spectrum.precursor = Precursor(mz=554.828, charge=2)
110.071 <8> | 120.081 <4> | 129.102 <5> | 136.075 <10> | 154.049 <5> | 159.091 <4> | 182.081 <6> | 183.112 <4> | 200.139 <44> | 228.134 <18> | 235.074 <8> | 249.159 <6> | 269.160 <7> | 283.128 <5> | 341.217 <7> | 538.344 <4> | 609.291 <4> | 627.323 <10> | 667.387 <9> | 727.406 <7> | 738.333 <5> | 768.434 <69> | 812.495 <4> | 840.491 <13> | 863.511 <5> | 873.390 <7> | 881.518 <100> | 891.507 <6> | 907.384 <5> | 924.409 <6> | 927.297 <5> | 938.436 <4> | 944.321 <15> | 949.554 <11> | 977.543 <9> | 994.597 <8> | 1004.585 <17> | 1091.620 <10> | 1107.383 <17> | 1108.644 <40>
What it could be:
1. NLLTERIHL | 99%
Modified residues: none
Calculated mass: 1107.6400 Da
Intensity explained: 68%
Backbone bonds with an ion: 8 of 8
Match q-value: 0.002
Protein: Gamma-glutamylcyclotransferase (GGCT, O75223)
Stretches of unproven order: none
Fragment assignments: 881.52: y(7); 768.43: y(6); 200.14: a(2); 1108.64: parent; 228.13: b(2); 840.49: b(7); 949.55: a(8); 977.54: b(8); 667.39: y(5); 994.60: y(8); 110.07: immonium H; 341.22: b(3); 727.41: b(6); 269.16: y(2); 863.51: y(7)-H2O; 812.50: a(7); 538.34: y(4)

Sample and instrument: Recorded for this sample: organism: Homo sapiens infected with Mycobacterium bovis BCG; strain: THP-1; material: macrophage-like cells (PMA-differentiated); treatment: infection with BCG-GFP; extract: HLA class I-bound peptides (W6/32 immunoprecipitation); fraction: pooled odd HPLC fractions. Sample preparation did not include digestion with a protease. The mass spectrometer used for acquisition was Orbitrap Fusion Lumos.